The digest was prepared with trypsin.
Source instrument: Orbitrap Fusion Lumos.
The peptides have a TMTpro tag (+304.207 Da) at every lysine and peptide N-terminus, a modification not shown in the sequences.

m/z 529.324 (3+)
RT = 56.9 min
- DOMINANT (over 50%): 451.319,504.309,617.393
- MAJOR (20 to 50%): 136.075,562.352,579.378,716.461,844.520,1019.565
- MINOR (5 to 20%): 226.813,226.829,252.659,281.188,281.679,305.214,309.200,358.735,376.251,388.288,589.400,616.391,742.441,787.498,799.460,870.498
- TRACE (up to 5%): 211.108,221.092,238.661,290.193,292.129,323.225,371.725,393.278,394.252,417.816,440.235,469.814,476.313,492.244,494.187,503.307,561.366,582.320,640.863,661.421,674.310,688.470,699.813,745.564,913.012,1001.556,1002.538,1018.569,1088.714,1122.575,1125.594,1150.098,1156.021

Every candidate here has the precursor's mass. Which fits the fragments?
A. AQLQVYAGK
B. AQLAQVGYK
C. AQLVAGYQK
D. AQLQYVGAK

(C)
How many b and y ions match? 9 for A, 4 for B, 13 for C and 6 for D.

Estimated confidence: 99%
Peak identities: [(136.075, "immonium Y"), (221.092, "internal GY"), (281.679, "y(2)-NH3(2+)"), (290.193, "y(2)(2+)"), (292.129, "internal YQ"), (305.214, "cleaved tag"), (371.725, "y(3)(2+)"), (376.251, "b(1)"), (451.319, "y(1)"), (476.313, "a(2)"), (504.309, "b(2)"), (561.366, "y(2)-H2O"), (562.352, "y(2)-NH3"), (579.378, "y(2)"), (589.400, "a(3)"), (617.393, "b(3)"), (688.470, "a(4)"), (716.461, "b(4)"), (742.441, "y(3)"), (787.498, "b(5)"), (799.460, "y(4)"), (844.520, "b(6)"), (870.498, "y(5)")]